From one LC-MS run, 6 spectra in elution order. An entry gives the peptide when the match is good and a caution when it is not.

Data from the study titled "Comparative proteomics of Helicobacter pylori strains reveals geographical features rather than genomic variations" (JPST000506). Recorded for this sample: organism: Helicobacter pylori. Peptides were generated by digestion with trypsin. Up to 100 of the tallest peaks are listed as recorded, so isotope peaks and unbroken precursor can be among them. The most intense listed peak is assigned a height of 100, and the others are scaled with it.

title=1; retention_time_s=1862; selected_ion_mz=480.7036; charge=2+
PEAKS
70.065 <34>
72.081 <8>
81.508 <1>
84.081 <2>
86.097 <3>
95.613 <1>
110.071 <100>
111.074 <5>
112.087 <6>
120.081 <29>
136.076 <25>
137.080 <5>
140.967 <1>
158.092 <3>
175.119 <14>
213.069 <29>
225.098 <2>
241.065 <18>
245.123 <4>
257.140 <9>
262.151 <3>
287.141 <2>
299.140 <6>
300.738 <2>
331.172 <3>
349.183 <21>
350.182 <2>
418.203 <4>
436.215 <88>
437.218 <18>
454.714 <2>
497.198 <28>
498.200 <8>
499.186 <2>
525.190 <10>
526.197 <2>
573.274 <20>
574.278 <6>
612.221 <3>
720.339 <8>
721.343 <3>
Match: C[+39.9949]PFHSSSR (75%)
Neutral mass: 959.393 Da
Fragment annotation: {"110.071": "immonium H", "436.215": "y4", "70.065": "immonium P", "213.069": "a2", "120.081": "immonium F", "497.198": "a4", "349.183": "y3", "573.274": "y5", "241.065": "b2", "437.218": "y4+i", "175.119": "y1", "525.190": "b4", "498.200": "a4+i", "720.339": "y6", "112.087": "immonium R-NH3", "574.278": "y5+i", "111.074": "immonium H+i", "245.123": "y2-NH3", "418.203": "y4-H2O", "158.092": "y1-NH3", "721.343": "y6+i", "612.221": "b5", "331.172": "y3-H2O", "262.151": "y2", "287.141": "y5²⁺", "526.197": "b4+i", "225.098": "int. HS", "350.182": "y3+i"}

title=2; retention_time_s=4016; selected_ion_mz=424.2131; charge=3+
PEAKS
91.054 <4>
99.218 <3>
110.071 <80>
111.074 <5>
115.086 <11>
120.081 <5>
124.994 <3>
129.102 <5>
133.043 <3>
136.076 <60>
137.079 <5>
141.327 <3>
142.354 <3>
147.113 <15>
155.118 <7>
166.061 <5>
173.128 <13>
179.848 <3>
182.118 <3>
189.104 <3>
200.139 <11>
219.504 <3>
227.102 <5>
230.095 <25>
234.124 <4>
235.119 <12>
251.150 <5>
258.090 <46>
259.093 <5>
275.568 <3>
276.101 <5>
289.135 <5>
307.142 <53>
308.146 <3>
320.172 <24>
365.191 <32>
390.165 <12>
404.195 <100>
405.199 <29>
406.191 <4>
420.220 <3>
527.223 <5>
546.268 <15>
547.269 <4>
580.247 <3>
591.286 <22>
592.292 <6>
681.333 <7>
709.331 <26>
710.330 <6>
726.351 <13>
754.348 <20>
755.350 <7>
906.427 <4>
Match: [+57.0215]-GIHPEYIPC[+57.0215]K (50%); or GIH[+57.0215]PEYIPC[+57.0215]K (20%)
Too few site-determining ions to place the modification firmly.
Neutral mass: 1269.617 Da
Fragment annotation (first sequence): {"404.195": "y3", "110.071": "immonium H", "136.076": "immonium Y", "307.142": "y2", "258.090": "int. PC[+57.0215]", "365.191": "b3", "405.199": "y3+i", "230.095": "int. PC[+57.0215]-CO", "591.286": "b5", "754.348": "b6", "147.113": "y1", "726.351": "a6", "390.165": "int. PEY", "235.119": "int. HP", "200.139": "a2", "755.350": "b6+i", "592.292": "b5+i", "129.102": "y1-H2O", "227.102": "int. PE", "251.150": "int. IH", "259.093": "int. PC[+57.0215]+i", "111.074": "immonium H+i", "137.079": "immonium Y+i", "527.223": "int. HPEY", "906.427": "y7", "308.146": "y2+i", "133.043": "immonium C(cam)"}

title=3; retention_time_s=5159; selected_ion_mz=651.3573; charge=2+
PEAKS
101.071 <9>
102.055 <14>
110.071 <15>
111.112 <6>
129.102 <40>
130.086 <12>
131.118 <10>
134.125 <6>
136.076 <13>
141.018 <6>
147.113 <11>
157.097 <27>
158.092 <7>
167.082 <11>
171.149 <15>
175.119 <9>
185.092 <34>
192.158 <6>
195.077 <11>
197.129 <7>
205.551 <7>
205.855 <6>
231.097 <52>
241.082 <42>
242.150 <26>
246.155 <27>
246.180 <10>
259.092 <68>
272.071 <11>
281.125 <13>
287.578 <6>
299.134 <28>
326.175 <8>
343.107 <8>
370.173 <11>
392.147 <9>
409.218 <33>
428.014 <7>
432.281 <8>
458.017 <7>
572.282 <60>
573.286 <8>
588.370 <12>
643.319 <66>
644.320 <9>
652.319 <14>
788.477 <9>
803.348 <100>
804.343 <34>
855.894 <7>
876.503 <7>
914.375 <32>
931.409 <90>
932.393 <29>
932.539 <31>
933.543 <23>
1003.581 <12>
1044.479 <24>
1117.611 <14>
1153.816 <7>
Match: PSNAGSSLGVSVVK (95%)
Mods: none; Molecular formula: C55H96N16O20; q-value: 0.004; Taxon: Helicobacter pylori; Neutral mass: 1300.700 Da; Stretches of unproven order: P1-S2, G5-L8, G9-V10, S11-V12
Fragment annotation: {"129.102": "y1-H2O", "185.092": "b2", "932.539": "y10", "299.134": "b3", "157.097": "a2", "933.543": "y10+i", "1117.611": "y12", "281.125": "b3-H2O", "130.086": "y1-NH3", "588.370": "y6", "1003.581": "y11", "370.173": "b4", "167.082": "b2-H2O", "147.113": "y1", "246.180": "y2", "432.281": "y4"}

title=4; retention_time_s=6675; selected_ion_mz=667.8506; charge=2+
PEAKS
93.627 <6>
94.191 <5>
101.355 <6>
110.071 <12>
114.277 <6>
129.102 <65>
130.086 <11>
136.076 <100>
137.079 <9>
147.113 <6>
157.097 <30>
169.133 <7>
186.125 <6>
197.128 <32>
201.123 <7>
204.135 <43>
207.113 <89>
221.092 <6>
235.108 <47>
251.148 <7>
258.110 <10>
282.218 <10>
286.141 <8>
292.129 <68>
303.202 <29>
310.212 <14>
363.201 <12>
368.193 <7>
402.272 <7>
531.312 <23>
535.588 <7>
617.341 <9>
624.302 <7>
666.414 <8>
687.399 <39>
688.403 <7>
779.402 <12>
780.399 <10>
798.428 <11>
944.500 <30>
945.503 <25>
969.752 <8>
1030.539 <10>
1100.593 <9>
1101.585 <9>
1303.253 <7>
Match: unknown
Neutral mass: 1333.687 Da

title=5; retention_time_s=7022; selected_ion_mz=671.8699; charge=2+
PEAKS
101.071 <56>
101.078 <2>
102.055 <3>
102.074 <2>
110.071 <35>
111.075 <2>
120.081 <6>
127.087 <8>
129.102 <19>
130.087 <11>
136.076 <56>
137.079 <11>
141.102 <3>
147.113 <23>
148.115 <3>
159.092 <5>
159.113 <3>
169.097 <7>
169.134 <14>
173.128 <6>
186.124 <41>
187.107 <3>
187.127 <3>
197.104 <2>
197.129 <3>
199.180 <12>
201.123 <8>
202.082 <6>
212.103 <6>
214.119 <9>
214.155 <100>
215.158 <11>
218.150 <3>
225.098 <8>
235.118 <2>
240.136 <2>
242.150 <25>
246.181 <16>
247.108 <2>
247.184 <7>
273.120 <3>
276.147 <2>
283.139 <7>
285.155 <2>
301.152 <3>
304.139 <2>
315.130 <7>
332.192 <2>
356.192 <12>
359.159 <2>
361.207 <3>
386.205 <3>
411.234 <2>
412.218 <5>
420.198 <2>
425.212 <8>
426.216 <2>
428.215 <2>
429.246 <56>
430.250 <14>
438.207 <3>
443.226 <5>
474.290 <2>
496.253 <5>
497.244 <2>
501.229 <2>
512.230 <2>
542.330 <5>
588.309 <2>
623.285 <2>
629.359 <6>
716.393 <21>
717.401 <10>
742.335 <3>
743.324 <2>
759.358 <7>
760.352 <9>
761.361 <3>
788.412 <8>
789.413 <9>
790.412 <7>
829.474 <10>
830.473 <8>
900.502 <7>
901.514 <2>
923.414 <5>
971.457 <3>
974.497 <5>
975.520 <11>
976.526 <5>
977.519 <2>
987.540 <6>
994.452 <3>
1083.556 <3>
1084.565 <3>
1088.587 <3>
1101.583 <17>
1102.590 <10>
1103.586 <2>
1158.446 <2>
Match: [+57.0215]-AINSAISSLPNAK (70%)
Neutral mass: 1341.725 Da
Fragment annotation: {"214.155": "a2", "101.071": "a1", "429.246": "y4", "242.150": "b2", "147.113": "y1", "716.393": "y7", "129.102": "y1-H2O", "1101.583": "y11", "430.250": "y4+i", "356.192": "b3", "130.087": "y1-NH3", "215.158": "a2+i", "1102.590": "y11+i", "829.474": "y8", "717.401": "y7+i", "201.123": "y2-NH3", "830.473": "y8+i", "425.212": "b4-H2O", "283.139": "int. PNA", "900.502": "y9", "629.359": "y6", "212.103": "int. PN", "987.540": "y10", "202.082": "int. NS", "412.218": "y4-NH3", "496.253": "b5-H2O", "443.226": "b4", "542.330": "y5", "218.150": "y2", "148.115": "y1+i", "386.205": "int. INSA", "273.120": "int. NSA", "426.216": "b4-H2O+i", "1103.586": "y11+2i", "102.074": "a1+i", "332.192": "y3", "411.234": "y4-H2O"}

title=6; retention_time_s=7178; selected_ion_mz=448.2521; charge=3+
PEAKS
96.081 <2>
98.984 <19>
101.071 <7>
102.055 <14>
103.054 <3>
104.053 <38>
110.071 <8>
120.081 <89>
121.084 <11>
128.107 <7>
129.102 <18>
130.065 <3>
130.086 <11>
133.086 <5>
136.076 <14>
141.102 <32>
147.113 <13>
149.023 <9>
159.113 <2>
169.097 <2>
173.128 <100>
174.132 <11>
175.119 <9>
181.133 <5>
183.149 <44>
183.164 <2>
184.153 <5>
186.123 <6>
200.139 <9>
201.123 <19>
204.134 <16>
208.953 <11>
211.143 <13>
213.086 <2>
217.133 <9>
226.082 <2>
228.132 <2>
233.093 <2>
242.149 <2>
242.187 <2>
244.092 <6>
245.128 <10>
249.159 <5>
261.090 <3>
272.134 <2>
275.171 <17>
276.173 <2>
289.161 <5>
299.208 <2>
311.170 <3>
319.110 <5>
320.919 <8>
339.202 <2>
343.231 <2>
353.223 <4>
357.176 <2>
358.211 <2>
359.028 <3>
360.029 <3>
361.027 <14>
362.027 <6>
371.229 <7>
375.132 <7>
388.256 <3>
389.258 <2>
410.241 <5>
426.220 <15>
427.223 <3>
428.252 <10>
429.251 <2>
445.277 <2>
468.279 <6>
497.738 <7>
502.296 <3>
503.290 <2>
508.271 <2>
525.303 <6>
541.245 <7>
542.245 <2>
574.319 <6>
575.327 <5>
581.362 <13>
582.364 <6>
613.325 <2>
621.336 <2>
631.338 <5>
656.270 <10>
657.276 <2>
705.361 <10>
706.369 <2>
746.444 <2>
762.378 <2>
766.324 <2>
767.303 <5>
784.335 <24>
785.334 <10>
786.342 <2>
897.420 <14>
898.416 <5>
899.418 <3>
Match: [+57.0215]-KIEPIMENLAK (30%); or KIEPIME[+57.0215]NLAK (20%); or K[+57.0215]IEPIMENLAK (10%); or KIEPIM[+57.0215]ENLAK (5%)
Too few site-determining ions to place the modification firmly.
Neutral mass: 1341.734 Da
Fragment annotation (first sequence): {"104.053": "immonium M", "141.102": "b2-H2O²⁺", "201.123": "y2-NH3", "129.102": "y1-H2O", "102.055": "immonium E", "147.113": "y1", "130.086": "y1-NH3", "428.252": "b3", "705.361": "y6", "200.139": "y2-H2O", "525.303": "b4", "186.123": "b1", "574.319": "y5", "410.241": "b3-H2O", "706.369": "y6+i", "445.277": "y4", "508.271": "b4-NH3", "299.208": "b2"}